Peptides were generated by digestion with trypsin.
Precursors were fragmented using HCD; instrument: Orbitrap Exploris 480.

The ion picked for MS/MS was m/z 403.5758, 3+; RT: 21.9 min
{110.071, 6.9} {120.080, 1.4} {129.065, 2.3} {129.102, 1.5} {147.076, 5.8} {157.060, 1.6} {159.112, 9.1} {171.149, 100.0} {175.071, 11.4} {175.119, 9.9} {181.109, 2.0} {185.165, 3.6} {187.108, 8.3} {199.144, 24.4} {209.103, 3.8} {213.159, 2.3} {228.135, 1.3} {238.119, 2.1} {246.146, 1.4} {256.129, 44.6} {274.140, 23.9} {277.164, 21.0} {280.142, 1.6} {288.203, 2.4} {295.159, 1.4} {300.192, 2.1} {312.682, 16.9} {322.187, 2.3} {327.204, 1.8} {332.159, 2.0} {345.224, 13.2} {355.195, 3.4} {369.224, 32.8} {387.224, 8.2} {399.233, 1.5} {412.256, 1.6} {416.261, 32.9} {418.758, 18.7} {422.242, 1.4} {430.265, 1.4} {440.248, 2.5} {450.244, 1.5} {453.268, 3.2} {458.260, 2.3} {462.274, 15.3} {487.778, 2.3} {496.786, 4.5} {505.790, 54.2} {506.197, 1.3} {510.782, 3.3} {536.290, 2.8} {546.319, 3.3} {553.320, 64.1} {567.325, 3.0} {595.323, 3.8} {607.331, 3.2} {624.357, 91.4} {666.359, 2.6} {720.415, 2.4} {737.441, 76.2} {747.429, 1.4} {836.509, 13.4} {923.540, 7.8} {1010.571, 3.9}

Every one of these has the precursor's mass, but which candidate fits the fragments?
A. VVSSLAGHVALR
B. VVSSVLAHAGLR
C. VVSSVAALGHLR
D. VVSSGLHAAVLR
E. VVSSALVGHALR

(B)

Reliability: 0.99
Peak annotations: {"imm. H": 110.07, "int AG": 129.07, "int SS-28": 147.08, "int SS-18": 157.06, "int VS-28": 159.11, "a2": 171.15, "int SS": 175.07, "y1": 175.12, "int AH-28": 181.11, "int VL-28": 185.17, "int VS": 187.11, "b2": 199.14, "int AH": 209.10, "int VL": 213.16, "int VSS-18": 256.13, "int VSS": 274.14, "y5^2+": 277.16, "int AHA": 280.14, "y2": 288.20, "int SVL": 300.19, "y6^2+": 312.68, "int LAH": 322.19, "y3": 345.22, "b4-18": 355.20, "y7^2+": 369.22, "int SSVL": 387.22, "y4-17": 399.23, "y4": 416.26, "y8^2+": 418.76, "y9-18^2+": 453.27, "y9^2+": 462.27, "y10-18^2+": 496.79, "y10^2+": 505.79, "y5-17": 536.29, "y11-18^2+": 546.32, "y5": 553.32, "y6-17": 607.33, "y6": 624.36, "y7-17": 720.42, "y7": 737.44, "y8": 836.51, "y9": 923.54, "y10": 1010.57}